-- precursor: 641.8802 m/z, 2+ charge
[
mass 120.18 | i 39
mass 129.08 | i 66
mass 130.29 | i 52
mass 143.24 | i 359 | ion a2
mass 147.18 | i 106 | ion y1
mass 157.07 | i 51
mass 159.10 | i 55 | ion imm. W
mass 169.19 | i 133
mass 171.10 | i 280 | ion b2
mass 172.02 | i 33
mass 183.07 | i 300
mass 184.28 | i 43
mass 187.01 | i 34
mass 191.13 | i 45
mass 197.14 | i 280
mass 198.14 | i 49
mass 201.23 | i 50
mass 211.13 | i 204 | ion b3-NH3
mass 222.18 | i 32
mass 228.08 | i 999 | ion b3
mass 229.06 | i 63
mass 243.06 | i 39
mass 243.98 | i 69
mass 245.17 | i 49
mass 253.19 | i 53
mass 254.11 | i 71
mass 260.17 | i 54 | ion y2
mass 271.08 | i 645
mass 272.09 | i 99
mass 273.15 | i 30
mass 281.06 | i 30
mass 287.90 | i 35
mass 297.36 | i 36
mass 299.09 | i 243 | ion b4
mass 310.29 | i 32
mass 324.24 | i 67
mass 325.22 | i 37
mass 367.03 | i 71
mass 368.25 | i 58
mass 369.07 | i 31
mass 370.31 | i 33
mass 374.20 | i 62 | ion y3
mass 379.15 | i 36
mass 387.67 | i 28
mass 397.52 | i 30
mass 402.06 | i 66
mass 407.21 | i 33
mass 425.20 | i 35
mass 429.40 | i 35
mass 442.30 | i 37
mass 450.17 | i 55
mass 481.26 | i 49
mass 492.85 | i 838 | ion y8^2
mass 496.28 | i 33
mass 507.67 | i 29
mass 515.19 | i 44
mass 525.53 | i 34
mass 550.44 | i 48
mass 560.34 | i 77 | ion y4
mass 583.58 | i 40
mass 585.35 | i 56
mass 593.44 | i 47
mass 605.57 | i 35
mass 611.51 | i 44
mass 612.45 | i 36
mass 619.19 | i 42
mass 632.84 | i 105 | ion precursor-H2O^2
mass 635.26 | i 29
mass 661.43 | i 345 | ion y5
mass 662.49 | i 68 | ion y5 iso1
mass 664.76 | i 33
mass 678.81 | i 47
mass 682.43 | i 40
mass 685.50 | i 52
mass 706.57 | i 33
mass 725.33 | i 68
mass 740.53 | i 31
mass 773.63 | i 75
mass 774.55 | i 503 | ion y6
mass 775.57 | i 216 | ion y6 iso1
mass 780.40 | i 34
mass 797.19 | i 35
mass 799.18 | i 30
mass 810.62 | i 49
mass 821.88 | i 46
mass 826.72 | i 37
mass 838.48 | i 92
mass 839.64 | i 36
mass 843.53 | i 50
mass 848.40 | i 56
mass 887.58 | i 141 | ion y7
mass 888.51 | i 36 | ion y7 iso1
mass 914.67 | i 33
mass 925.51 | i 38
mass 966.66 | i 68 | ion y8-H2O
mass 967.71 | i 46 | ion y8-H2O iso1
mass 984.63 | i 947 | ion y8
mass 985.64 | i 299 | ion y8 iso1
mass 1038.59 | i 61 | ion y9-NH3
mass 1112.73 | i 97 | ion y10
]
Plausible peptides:
- GLGAPLLTWNIK (99%)
Chemical formula: C61H99N15O15
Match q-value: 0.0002
Observed mass: 1281.746 Da

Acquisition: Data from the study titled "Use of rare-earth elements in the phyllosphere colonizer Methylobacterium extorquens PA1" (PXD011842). The origin of the sample is Methylorubrum extorquens PA1. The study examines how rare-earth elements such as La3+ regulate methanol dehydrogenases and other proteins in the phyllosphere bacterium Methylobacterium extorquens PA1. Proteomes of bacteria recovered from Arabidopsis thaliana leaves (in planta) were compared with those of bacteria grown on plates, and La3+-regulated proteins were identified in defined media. Recorded for this sample: strain: PA1; material: bacterial cells. Protein digestion was performed with trypsin. Acquisition: HCD on Orbitrap Fusion. Low-resolution MS/MS; allow 0.5 m/z on fragment masses.